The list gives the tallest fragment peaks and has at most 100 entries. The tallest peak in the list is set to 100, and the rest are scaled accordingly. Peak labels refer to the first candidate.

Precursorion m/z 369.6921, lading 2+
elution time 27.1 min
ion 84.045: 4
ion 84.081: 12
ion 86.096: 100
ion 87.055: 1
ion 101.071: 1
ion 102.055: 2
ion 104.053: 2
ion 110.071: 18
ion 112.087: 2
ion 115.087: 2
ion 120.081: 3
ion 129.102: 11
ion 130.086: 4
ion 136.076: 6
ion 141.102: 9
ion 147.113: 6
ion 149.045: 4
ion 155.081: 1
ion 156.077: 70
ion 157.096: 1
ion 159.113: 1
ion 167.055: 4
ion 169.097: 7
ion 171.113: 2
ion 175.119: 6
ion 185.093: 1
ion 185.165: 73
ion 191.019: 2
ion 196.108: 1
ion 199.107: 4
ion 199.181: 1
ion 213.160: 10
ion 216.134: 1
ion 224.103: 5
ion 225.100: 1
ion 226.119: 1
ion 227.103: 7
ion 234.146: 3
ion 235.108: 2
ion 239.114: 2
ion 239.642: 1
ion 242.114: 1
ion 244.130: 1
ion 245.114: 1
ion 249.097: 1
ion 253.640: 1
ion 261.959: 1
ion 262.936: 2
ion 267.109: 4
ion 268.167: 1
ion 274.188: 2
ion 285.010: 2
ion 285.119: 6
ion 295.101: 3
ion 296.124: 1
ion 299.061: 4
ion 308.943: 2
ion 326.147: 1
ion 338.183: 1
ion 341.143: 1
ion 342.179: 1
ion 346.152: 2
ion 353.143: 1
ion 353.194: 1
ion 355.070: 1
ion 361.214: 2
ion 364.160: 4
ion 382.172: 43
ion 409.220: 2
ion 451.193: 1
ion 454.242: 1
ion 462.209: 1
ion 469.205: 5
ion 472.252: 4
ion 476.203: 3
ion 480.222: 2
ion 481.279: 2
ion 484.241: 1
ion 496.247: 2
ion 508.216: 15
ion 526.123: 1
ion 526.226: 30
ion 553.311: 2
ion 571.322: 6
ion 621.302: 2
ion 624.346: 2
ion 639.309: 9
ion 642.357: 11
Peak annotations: [(84.045, "immonium E-H2O"), (86.096, "immonium L/I"), (102.055, "immonium E"), (110.071, "immonium H"), (156.077, "y1"), (157.096, "int. SP-CO"), (171.113, "int. IG"), (185.093, "int. SP"), (185.165, "a2"), (199.107, "int. PE-CO"), (213.160, "b2"), (224.103, "int. GSP-H2O"), (227.103, "int. PE"), (235.108, "y4²⁺"), (242.114, "int. GSP"), (267.109, "y2-H2O"), (285.119, "y2"), (364.160, "y3-H2O"), (382.172, "y3"), (451.193, "y4-H2O"), (469.205, "y4"), (508.216, "y5-H2O"), (526.226, "y5"), (621.302, "y6-H2O"), (639.309, "y6")]
Best candidate: VIGSPEH
Assignment confidence: 99%
Competing matches: none close
Modified residues: none
Chemical formula: C32H51N9O11
Theoretical neutral mass: 737.3708 Da
Intensity explained: 71%
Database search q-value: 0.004
Measured neutral mass: 737.370 Da
Specificity: one end was not made by the enzyme

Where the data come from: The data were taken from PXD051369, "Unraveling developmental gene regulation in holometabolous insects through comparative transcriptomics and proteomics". Origin (species): Bombyx mori. Sample details: material: whole animal; time: egg, freshly laid (white); stage: egg. Peptides were generated by digestion with trypsin. Fragmentation was carried out by HCD, with Orbitrap Exploris 480 as the instrument.